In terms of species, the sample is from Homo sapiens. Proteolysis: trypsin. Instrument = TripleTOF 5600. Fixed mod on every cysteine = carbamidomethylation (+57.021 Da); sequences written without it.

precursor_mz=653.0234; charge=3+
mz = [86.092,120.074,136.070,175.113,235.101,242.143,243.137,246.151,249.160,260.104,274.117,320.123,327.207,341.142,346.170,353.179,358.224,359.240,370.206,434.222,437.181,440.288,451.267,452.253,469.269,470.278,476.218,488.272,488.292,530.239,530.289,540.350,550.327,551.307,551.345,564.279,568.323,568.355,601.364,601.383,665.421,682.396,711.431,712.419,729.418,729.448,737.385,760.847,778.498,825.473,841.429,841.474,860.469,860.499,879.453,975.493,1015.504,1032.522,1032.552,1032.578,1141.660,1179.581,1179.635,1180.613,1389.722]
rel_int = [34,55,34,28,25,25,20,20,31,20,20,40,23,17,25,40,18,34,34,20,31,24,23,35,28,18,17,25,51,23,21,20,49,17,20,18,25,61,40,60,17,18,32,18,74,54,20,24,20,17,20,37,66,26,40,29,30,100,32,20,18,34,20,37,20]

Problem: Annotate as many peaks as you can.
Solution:
ion	m/z
internal FGD	320.123
b3-NH3	353.179
y3	359.240
b3	370.206
internal LQVV	440.288
b4-H2O	451.267
b4-NH3	452.253
b4	469.269
y4-H2O	470.278
y4	488.292
a5	540.350
b5-H2O	550.327
b5	568.355
y5	601.364
y6	729.418
y7	860.469
y8	975.493
y9-NH3	1015.504
y9	1032.522
y10	1179.581
y12	1389.722

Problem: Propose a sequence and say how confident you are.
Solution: QLQVVPLFGDMQIELAR [99%]

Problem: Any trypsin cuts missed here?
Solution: No.